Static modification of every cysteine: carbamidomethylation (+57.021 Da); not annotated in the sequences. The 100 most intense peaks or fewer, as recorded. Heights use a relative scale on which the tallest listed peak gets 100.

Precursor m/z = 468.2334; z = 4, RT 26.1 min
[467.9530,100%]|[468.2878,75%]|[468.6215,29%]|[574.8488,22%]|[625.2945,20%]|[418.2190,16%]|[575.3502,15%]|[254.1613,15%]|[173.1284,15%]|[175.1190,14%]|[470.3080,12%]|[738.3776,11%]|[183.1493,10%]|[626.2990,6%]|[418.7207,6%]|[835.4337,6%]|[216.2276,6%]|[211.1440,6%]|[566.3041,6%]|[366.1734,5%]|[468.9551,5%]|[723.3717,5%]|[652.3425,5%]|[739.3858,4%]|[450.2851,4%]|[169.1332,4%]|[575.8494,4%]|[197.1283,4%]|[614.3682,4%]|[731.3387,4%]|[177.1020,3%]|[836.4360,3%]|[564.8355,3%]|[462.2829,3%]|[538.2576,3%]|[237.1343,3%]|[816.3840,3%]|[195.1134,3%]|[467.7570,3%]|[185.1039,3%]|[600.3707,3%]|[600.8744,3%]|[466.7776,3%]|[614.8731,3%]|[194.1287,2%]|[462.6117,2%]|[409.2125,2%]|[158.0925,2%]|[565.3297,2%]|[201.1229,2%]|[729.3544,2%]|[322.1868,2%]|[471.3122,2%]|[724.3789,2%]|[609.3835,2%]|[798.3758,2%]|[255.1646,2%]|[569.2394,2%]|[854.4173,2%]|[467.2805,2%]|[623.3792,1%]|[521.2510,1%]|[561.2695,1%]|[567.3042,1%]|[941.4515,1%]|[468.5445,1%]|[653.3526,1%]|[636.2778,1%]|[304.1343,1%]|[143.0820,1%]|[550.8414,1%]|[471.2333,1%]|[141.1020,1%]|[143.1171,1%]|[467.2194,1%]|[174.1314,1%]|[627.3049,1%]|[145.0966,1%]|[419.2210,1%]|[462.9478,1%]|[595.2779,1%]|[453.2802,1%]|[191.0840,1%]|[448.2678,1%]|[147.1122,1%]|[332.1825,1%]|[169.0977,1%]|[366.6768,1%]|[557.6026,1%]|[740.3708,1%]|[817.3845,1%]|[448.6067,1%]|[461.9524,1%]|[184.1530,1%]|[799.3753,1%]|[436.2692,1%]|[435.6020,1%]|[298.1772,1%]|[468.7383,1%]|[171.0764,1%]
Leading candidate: SLERPTSSASMASDFRK
Probability: 0.90
Chemical formula: C77H128N24O28S
Source protein: Sorbin and SH3 domain containing 2 (SORBS2, A0AAA9TK61)
Protein positions: 143-159
Species: Bos taurus
Labelled peaks: 147.1122 y_1, 450.2851 y_3, 652.3425 y_5, 723.3717 y_6, 854.4173 y_7, 941.4515 y_8, 471.2333 y_8 2+, 201.1229 b_2, 566.3041 b_5-NH3, 173.1284 a_2, 174.1314 a_2 isotope, 567.3042 b_5-NH3 isotope, 724.3789 y_6 isotope

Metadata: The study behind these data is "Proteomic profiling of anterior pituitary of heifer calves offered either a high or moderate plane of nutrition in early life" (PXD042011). The sample is from Bos taurus. Experimental condition: material: anterior pituitary; time: 21 weeks of age. Digestion was done with trypsin. Acquisition: HCD on Q Exactive HF.